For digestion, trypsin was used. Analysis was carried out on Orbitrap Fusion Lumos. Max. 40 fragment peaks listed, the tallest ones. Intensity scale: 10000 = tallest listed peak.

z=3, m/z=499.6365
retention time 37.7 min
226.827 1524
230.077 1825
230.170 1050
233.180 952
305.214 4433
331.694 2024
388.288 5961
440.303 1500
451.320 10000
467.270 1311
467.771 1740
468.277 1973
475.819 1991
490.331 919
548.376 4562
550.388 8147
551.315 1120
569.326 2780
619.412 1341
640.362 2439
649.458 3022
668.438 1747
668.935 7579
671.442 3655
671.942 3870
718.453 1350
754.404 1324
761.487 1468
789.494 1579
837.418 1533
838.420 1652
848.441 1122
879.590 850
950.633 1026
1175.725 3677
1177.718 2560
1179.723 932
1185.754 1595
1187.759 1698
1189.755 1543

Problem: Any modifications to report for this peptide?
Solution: Yes. On the peptide: a TMTpro tag on K3 and a TMTpro tag on K8.

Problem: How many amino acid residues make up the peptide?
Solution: Residue count: 8.

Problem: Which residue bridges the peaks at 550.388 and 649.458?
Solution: The spacing of 99.070 matches valine (V), whose residue mass is 99.068.

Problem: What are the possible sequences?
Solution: NDK[TMTpro]GEVVK[TMTpro]
ID confidence: 98%

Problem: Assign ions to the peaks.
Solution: 451.320 y1 | 550.388 y2 | 649.458 y3 | 230.077 b2 | 331.694 b3²⁺ | 848.441 b5 | 305.214 tag ion

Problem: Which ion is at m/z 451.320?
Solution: At m/z 451.320 the ion is y1, which denotes the last residue (K), charge 1+.

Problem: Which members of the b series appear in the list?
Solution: b2, b3 and b5.